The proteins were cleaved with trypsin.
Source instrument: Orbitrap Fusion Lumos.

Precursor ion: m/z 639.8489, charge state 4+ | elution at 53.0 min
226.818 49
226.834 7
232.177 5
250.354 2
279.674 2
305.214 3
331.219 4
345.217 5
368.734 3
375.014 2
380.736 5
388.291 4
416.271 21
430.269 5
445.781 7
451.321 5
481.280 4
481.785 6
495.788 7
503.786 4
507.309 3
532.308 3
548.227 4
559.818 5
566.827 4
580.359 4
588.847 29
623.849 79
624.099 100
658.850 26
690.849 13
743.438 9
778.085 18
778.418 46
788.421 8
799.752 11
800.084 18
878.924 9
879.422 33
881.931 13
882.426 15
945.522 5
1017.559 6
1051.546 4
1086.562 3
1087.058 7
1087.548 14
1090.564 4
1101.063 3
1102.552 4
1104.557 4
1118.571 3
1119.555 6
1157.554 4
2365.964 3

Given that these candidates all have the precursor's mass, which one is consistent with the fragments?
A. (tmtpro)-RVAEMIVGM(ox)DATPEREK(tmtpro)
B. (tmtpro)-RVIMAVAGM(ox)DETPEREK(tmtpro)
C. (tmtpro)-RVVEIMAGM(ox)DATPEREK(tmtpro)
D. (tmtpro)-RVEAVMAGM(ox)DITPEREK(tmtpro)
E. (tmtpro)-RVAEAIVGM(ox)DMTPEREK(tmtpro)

D, which is (tmtpro)-RVEAVMAGM(ox)DITPEREK(tmtpro).

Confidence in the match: 95%
Other candidates: (tmtpro)-RVEAVM(ox)AGMDITPEREK(tmtpro) 5%
Labelled peaks for the first candidate: 451.321 (y1) | 580.359 (y2) | 368.734 (y3²⁺) | 481.785 (y5²⁺) | 532.308 (y6²⁺) | 588.847 (y7²⁺) | 345.217 (b3²⁺) | 380.736 (b4²⁺) | 430.269 (b5²⁺) | 495.788 (b6²⁺) | 559.818 (b8²⁺) | 690.849 (b10²⁺) | 945.522 (y5-NH3) | 743.438 (b4-NH3) | 623.849 (prec-CH4SO⁴⁺) | 305.214 (whole tag) | 624.099 (prec-CH4SO⁴⁺+i)